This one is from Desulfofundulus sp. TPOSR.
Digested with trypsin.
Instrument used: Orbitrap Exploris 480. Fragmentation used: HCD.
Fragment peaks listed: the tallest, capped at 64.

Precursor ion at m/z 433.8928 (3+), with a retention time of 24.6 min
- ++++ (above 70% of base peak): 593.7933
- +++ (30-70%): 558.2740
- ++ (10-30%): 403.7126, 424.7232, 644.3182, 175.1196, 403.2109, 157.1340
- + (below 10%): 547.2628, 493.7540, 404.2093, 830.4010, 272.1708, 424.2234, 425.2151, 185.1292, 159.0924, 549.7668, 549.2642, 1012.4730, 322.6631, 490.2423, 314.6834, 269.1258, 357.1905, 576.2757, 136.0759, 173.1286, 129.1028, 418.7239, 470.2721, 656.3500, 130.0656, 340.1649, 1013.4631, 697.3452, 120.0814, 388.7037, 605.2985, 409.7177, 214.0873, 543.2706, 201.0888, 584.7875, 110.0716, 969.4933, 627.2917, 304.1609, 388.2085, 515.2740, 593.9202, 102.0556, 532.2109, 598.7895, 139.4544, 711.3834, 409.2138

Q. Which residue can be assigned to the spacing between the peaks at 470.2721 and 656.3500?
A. The step is 186.0779; tryptophan (W) has residue mass 186.0793 and matches it.

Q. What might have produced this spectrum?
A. LAERWPGWER
Est. probability: 99%

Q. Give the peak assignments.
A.
102.0556,imm. E
157.1340,a2
159.0924,imm. W
175.1196,y1
185.1292,b2
201.0888,internal-AE
304.1609,y2
322.6631,y5^2+
357.1905,internal-AER
470.2721,b4
490.2423,y3
493.7540,y7^2+
543.2706,internal-AERW
547.2628,y4
549.2642,y8-18^2+
549.7668,y8-17^2+
558.2740,y8^2+
584.7875,y9-18^2+
593.7933,y9^2+
627.2917,y5-17
644.3182,y5
656.3500,b5
830.4010,y6

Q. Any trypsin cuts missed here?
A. The missed-cleavage count is 1, with no cut after R4.